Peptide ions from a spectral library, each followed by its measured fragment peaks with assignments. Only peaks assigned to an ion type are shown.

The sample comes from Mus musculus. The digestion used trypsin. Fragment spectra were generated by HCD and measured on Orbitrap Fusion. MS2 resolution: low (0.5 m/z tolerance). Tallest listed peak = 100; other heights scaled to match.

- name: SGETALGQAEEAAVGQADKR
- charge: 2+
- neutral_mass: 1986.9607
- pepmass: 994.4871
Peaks
175.0=27 (y1)
303.2=100 (y2)
357.2=21 (b4-H2O)
418.2=23 (y3 or a5)
428.1=47 (b5-H2O)
446.1=64 (b5)
541.3=30 (b6-H2O)
559.3=26 (b6)
674.3=77 (y6)
715.4=30 (y14²⁺)
772.1=50 (y15²⁺)
773.4=27 (y7)
807.6=32 (y16²⁺)
844.5=48 (y8)
857.7=26 (y17²⁺)
915.6=50 (y9)
985.7=76 (parent-H2O²⁺)
1044.5=26 (y10)
1173.7=41 (y11)
1174.7=36 (y11 13C)
1244.6=94 (y12)
1245.7=32 (y12 13C)
1297.4=27 (b14-NH3)
1372.8=25 (y13)
1429.7=74 (y14)
1430.7=62 (y14 13C)
1542.8=29 (y15)
1543.9=21 (y15 13C)
ID confidence: 99%

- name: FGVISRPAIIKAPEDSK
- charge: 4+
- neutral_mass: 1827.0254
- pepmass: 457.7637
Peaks
120.3=100 (immonium F)
129.2=78 (y1-H2O)
147.2=22 (y1)
205.2=32 (b2)
234.2=72 (y2)
288.4=21 (y5²⁺)
358.3=22 (y10³⁺)
471.4=24 (b9²⁺ or y13³⁺)
509.3=53 (y14³⁺)
561.3=84 (y16³⁺ or b16³⁺)
575.3=51 (y5)
646.4=56 (y6)
647.4=17 (y6 13C)
706.7=22 (y13²⁺)
763.1=29 (y14²⁺)
774.4=20 (y7)
ID confidence: 99%

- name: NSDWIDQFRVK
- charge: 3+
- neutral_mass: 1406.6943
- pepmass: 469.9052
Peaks
120.2=35 (immonium F)
130.0=40 (y1-NH3)
159.1=100 (immonium W)
202.1=18 (b2)
396.7=41 (y6²⁺)
402.2=21 (y3)
453.4=61 (y7²⁺)
485.2=23 (b4-H2O)
546.5=50 (y8²⁺)
549.3=51 (y4)
598.3=46 (b5-H2O)
677.4=39 (y5)
775.3=27 (y6-NH3)
792.5=98 (y6)
793.5=28 (y6 13C)
905.6=50 (y7)
ID confidence: 99%

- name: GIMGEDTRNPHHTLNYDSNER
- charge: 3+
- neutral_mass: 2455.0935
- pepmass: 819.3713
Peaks
143.0=26 (a2)
157.0=18 (y1-H2O)
175.1=17 (y1)
505.3=39 (y4)
724.1=59 (b13²⁺)
813.8=100 (parent-H2O³⁺)
927.7=33 (y15²⁺)
974.5=16 (b9)
1010.5=18 (y8)
1078.2=56 (y18²⁺)
1111.5=33 (y9)
1112.5=22 (y9 13C)
1134.8=15 (y19-H2O²⁺)
1143.7=42 (y19²⁺)
1208.6=30 (b11)
ID confidence: 99%

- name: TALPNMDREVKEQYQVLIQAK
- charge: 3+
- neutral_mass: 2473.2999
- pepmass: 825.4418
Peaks
129.2=7 (y1-H2O)
145.1=9 (a2)
147.1=6 (y1)
173.1=35 (b2)
218.2=7 (y2)
286.2=10 (b3)
346.2=7 (y3)
459.4=6 (y4)
572.4=7 (y5)
671.5=7 (y6)
730.7=70 (y18³⁺)
768.2=22 (y19³⁺)
799.5=7 (y7)
819.6=6 (parent-H2O³⁺)
866.7=9 (y14²⁺)
945.4=9 (y8-NH3)
962.5=9 (y8)
1095.3=100 (y18²⁺)
1127.5=6 (b10)
1151.7=17 (y19²⁺)
ID confidence: 99%